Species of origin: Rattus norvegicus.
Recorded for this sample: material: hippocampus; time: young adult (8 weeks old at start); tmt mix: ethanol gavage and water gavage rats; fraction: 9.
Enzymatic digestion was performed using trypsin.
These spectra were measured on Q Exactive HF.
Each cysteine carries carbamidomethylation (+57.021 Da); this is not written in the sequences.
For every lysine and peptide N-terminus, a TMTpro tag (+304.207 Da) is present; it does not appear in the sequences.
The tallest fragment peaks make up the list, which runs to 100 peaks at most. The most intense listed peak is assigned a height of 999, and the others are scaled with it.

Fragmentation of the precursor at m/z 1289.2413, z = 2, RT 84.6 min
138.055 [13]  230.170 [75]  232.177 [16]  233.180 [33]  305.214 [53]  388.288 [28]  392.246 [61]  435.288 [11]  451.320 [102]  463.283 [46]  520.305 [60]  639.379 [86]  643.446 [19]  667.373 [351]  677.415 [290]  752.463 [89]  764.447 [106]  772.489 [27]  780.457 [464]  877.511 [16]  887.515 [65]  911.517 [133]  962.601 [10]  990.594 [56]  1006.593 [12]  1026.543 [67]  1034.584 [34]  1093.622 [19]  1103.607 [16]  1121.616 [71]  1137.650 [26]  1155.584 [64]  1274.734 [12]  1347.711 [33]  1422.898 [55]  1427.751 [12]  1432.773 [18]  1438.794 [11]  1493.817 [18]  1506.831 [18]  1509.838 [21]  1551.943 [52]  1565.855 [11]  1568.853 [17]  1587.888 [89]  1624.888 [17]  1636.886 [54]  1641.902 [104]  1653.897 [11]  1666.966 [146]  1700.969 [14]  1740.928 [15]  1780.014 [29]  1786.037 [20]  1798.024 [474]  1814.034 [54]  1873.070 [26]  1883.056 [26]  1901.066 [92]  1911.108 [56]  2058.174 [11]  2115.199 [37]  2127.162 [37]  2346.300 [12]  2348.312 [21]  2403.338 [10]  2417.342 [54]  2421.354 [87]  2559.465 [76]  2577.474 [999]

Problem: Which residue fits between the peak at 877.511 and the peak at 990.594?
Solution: The distance between the peaks is 113.083, which fits the residue mass of leucine or isoleucine (L/I), 113.084.

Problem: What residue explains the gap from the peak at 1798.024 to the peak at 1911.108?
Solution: Difference 113.084, in line with leucine or isoleucine (L/I) (residue mass 113.084).

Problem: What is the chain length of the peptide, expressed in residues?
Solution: Residues: 15.

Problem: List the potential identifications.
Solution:
1) SAGFIPIKEDFSPEK (firm)

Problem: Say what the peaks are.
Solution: 451.320: y1, 677.415: y3, 764.447: y4, 911.517: y5, 1026.543: y6, 1155.584: y7, 1587.888: y8, 1700.969: y9, 1798.024: y10, 1911.108: y11, 2058.174: y12, 2115.199: y13, 1093.622: y14²⁺, 392.246: b1, 463.283: b2, 520.305: b3, 667.373: b4, 780.457: b5, 877.511: b6, 990.594: b7, 1422.898: b8, 1551.943: b9, 1666.966: b10, 1814.034: b11, 1901.066: b12, 2127.162: b14, 1780.014: y10-H2O, 1883.056: b12-H2O, 435.288: a2, 639.379: a4, 752.463: a5, 962.601: a7, 1786.037: a11, 1873.070: a12, 2577.474: p, 643.446: PIK internal, 772.489: PIKE internal, 887.515: PIKED internal, 1034.584: PIKEDF internal, 305.214: intact tag

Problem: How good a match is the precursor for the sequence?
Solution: Error in ppm: +0.3 (calculated m/z 1289.2409).

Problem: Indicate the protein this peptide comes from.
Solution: Microtubule-associated protein 1B (Map1b, P15205), residues 1454 to 1468.